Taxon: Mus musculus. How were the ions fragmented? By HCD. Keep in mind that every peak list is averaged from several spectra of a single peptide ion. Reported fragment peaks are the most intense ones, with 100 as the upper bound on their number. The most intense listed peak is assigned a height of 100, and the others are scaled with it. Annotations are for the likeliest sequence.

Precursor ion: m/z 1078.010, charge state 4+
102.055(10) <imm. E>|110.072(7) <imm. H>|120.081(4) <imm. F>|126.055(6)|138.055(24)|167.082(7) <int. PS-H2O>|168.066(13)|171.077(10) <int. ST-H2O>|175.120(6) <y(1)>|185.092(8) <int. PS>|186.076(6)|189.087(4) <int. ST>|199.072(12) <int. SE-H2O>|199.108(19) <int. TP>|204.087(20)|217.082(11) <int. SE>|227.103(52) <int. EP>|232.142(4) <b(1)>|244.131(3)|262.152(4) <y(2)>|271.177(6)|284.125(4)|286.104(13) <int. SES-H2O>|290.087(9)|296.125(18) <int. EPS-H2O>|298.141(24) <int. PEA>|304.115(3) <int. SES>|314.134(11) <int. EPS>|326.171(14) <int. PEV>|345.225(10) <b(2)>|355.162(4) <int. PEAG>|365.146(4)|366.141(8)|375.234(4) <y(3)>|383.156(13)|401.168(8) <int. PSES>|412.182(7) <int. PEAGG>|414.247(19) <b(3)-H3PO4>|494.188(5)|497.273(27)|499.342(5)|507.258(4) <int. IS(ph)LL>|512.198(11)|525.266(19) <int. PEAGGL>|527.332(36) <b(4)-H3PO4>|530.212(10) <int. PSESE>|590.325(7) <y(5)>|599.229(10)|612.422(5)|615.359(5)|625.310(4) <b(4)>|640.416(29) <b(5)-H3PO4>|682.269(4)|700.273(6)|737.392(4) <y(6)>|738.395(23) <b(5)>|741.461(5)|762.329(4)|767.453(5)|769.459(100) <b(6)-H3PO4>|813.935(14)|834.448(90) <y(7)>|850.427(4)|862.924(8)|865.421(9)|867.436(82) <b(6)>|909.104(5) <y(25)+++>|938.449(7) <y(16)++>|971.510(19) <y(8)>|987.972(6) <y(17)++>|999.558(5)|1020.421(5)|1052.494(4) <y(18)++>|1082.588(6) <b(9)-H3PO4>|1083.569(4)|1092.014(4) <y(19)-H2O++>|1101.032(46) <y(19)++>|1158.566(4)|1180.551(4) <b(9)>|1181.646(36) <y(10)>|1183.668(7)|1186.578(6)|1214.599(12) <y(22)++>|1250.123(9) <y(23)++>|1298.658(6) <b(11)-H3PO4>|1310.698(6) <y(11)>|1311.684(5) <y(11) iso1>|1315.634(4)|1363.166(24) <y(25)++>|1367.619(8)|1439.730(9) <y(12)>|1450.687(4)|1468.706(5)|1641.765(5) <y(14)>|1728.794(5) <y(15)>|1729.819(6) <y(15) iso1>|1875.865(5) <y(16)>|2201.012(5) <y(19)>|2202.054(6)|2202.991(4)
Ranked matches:
#1 (itraq4)-SIS(ph)LLEPSESESTPEAGGLPEVFSSDEEPLHPFSQLSR, 0.99
Chemical formula: C182[13C]3H287N45[15N]O70P
Matched intensity: 75%
Protein's organism: Mus musculus
Order not shown by the fragments: S3-L4, P7-E9, S10-T13, P14-E15, G17-L19, S25-D26, P29-L30, S34-Q35